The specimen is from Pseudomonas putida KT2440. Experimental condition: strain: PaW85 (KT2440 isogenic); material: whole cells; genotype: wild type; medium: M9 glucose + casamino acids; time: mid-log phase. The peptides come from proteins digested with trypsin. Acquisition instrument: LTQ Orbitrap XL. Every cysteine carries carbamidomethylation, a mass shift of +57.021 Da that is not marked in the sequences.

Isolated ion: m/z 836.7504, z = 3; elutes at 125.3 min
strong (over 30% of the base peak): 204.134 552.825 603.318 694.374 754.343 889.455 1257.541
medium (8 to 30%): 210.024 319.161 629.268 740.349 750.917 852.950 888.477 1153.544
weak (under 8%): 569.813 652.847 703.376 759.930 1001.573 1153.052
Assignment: ANGFIRECHGDIHLGNATLIDGK [high]
Mods: only the fixed ones
Chemical formula: C107H170N34O34S
Calculated mass: 2507.2339 Da
Precursor mass error: -1.8 ppm
Backbone bonds with an ion: 6 of 22
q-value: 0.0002
Protein: Aminoglycoside phosphotransferase domain-containing protein (PP_4684, Q88DY4)
Organism: Pseudomonas putida
Measured neutral mass: 2507.229 Da
Order not fixed by the main ion series: A1-D11, G15-I20, G22-K23
Peak assignments:
mz,ion
204.134,y2
319.161,y3
569.813,y11++
629.268,b11++
703.376,y14-H2O++
754.343,b13++
888.477,y9
1001.573,y10
1153.052,b21++
1153.544,b21++ M+1
1257.541,b11